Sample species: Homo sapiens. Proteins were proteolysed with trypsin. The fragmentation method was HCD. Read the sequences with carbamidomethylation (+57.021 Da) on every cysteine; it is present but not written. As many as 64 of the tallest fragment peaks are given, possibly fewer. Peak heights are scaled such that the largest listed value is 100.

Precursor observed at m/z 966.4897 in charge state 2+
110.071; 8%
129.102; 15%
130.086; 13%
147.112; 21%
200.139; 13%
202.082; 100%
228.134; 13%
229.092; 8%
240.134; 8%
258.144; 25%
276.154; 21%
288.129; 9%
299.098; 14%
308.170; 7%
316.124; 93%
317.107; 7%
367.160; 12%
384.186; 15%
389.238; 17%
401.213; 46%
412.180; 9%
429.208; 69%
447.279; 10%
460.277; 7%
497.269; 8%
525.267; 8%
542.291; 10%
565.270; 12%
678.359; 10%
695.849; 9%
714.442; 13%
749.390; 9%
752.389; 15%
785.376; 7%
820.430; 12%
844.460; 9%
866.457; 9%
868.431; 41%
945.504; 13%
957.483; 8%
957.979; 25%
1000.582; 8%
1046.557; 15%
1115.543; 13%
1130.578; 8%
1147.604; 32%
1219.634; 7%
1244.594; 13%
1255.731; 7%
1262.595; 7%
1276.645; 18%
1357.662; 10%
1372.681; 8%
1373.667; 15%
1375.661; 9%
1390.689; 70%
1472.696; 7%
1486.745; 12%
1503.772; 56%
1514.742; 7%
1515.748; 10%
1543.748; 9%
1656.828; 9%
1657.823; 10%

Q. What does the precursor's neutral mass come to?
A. The m/z less the proton mass (1.00728), all multiplied by 2, is 1930.965 Da.

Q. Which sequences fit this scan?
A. SNNIINETTTRNNALEK
Probability: 99%

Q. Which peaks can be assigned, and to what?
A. {"147.112": "y1+", "276.154": "y2+", "389.238": "y3+", "460.277": "y4+", "844.460": "y7+", "945.504": "y8+", "1046.557": "y9+", "1147.604": "y10+", "1276.645": "y11+", "1390.689": "y12+", "695.849": "y12++", "1503.772": "y13+", "752.389": "y13++", "202.082": "b2+", "316.124": "b3+", "429.208": "b4+", "542.291": "b5+", "785.376": "b7+", "1472.696": "b13+", "1543.748": "b14+", "1656.828": "b15+", "129.102": "y1-H2O+", "130.086": "y1-NH3+", "258.144": "y2-H2O+", "1130.578": "y10-NH3+", "1372.681": "y12-H2O+", "1373.667": "y12-NH3+", "1486.745": "y13-NH3+", "299.098": "b3-NH3+", "412.180": "b4-NH3+", "525.267": "b5-NH3+", "288.129": "a3+", "401.213": "a4+", "1515.748": "a14+", "957.483": "precursor-H2O++", "957.979": "precursor-NH3++", "200.139": "internal-NI-CO", "228.134": "internal-NI", "229.092": "internal-NN", "1657.823": "b15+ isotope"}

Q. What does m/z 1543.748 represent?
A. Ion: b14+. m/z: 1543.748. Corresponds to the first 14 residues (SNNIINETTTRNNA), charge 1+.